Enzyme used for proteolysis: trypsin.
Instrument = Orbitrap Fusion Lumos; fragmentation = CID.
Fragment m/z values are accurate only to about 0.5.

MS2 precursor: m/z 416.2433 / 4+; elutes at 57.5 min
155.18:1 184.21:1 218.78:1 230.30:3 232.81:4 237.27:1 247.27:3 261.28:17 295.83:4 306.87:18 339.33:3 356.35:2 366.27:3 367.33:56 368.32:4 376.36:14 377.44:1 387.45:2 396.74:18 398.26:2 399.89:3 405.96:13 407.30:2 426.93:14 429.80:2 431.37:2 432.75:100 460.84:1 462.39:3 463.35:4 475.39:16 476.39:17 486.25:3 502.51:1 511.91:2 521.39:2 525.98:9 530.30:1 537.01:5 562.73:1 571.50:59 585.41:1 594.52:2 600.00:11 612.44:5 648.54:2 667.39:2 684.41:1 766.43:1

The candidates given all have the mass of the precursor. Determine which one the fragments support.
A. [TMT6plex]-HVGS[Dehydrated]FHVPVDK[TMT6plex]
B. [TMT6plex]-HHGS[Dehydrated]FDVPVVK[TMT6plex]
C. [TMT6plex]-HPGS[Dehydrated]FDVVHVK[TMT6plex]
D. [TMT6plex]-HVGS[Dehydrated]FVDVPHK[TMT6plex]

(C)

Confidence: 85%
Ions assigned:
432.75 → y10^3
571.50 → y8^2
367.33 → b1
396.74 → b9^3 or y5-H2O^2
306.87 → y3^2
261.28 → b3^2
476.39 → b7^2
475.39 → y2
376.36 → y1
426.93 → b6^2
405.96 → y5^2
600.00 → y9^2
525.98 → b8^2
612.44 → y3
537.01 → y7^2
463.35 → y6^2
368.32 → b1 isotope
295.83 → b4^2
232.81 → b2^2
339.33 → a1
356.35 → y4^2
648.54 → y10^2
377.44 → y1 isotope